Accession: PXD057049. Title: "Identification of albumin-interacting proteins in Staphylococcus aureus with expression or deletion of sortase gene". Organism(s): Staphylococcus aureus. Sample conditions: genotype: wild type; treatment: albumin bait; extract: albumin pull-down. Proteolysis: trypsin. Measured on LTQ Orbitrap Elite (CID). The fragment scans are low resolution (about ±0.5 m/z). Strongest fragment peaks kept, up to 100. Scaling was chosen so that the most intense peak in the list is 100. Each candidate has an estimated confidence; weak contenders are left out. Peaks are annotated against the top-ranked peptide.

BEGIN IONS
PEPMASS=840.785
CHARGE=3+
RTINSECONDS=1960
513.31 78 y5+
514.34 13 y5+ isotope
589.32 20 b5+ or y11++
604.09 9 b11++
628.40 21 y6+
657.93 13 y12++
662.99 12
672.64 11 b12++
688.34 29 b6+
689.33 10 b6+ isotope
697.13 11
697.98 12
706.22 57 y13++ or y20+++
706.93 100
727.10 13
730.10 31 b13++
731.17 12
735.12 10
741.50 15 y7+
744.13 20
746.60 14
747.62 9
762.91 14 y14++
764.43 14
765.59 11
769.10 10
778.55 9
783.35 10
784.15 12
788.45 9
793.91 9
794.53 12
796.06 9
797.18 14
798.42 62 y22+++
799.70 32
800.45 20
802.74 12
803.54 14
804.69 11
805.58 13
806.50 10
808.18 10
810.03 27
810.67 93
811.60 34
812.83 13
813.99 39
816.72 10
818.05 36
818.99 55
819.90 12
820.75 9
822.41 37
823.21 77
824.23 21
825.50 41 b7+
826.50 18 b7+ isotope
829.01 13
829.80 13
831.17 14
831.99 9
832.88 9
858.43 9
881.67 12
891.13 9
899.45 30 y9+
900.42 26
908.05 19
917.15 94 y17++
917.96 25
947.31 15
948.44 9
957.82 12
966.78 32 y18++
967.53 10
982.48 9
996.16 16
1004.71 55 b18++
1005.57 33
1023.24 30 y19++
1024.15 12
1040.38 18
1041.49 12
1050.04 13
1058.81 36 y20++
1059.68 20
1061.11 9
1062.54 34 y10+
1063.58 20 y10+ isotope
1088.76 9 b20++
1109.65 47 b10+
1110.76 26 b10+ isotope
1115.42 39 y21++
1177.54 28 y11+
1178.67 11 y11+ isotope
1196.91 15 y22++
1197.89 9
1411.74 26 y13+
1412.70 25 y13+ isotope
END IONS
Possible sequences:
1. KYIALVHGNIPHDYGTIDAPIGR, probability 99%
Mods: none
Monoisotopic mass: 2519.3285 Da
Matched intensity: 44%
Order taken from the database: G8-N9, G15-T16, A19-P20, I21-R23